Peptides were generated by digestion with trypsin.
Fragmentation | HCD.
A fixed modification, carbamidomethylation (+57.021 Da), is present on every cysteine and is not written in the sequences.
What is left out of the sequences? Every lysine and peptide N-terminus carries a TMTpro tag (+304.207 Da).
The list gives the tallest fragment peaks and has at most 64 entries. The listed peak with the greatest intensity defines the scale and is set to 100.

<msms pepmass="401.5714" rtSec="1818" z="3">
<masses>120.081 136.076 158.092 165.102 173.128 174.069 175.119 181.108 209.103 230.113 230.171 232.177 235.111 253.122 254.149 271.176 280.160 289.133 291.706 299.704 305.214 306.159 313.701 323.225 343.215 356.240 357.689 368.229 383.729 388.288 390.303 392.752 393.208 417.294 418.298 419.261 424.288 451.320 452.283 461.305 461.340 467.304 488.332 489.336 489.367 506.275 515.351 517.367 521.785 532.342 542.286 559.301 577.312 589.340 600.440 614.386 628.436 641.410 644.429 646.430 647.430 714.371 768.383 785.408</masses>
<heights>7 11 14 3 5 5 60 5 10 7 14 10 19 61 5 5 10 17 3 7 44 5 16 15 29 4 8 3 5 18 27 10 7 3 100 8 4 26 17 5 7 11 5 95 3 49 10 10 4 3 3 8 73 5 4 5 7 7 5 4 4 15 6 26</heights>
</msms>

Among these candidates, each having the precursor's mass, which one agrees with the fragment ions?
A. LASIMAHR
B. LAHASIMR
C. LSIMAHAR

Pick B, LAHASIMR.

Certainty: 99%
Peak assignments: b(1) at 418.298, b(2) at 489.336, y(5) at 577.312, y(1) at 175.119, y(4) at 506.275, tag ion at 305.214, a(1) at 390.303, y(7) at 785.408, y(2)-17 at 289.133, b(3)^2+ at 313.701, y(6) at 714.371, y(1)-17 at 158.092, int AH at 209.103, y(6)^2+ at 357.689, y(5)-18 at 559.301, a(2) at 461.340, y(7)^2+ at 393.208, y(7)-17 at 768.383, y(2) at 306.159, int AH-28 at 181.108, b(5)-18^2+ at 383.729